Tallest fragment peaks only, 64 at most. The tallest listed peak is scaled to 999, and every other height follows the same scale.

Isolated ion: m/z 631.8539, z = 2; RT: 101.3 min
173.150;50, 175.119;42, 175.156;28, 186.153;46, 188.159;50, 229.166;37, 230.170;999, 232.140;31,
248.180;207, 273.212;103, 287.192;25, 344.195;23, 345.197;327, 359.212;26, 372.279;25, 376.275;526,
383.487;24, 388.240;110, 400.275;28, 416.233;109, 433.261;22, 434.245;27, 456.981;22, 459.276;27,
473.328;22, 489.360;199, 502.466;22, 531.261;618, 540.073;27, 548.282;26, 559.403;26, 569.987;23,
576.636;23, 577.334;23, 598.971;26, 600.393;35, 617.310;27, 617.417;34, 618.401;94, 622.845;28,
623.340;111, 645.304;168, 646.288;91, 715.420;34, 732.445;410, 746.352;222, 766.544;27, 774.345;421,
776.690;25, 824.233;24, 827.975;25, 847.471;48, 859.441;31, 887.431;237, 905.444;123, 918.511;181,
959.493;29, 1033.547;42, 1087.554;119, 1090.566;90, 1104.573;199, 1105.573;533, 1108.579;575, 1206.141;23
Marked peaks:
376.28: y1 +K[+229.1629]
489.36: y2 +L
618.40: y3 +E
732.45: y4 +N
847.47: y5 +D
918.51: y6 +A
345.20: b1 +[+229.1629]-D
416.23: b2 +A
531.26: b3 +D
645.30: b4 +N
774.35: b5 +E
887.43: b6 +L
600.39: y3-H2O
715.42: y4-NH3
388.24: a2
617.31: a4
746.35: a5
859.44: a6
622.85: p-H2O 2+
623.34: p-NH3 2+
230.17: intact tag
Likeliest peptide: [+229.1629]-DADNELK[+229.1629] 0.99
Modifications: a TMT 6/10/11-plex tag on the N-terminus and a TMT 6/10/11-plex tag on K7; Elemental formula: C48[13C]8H93N11[15N]2O19; Monoisotopic mass: 1261.6920 Da; Intensity explained: 62%; Cleavages seen: 6 of 6; Protein match: Metal transporter CNNM4 (CNNM4, Q6P4Q7); Protein positions: 537-543; Observed mass: 1261.693 Da

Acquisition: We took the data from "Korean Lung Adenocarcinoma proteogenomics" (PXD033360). The biological source of the sample is Homo sapiens. Sample conditions: material: lung tissue; clinical group: never-smoker lung adenocarcinoma without EGFR or ALK alteration; extract: tryptic peptides, high-pH reversed-phase fraction, global proteome; fraction: 12. The proteins were cleaved with trypsin. The instrument in this experiment was Q Exactive; ions were fragmented by HCD.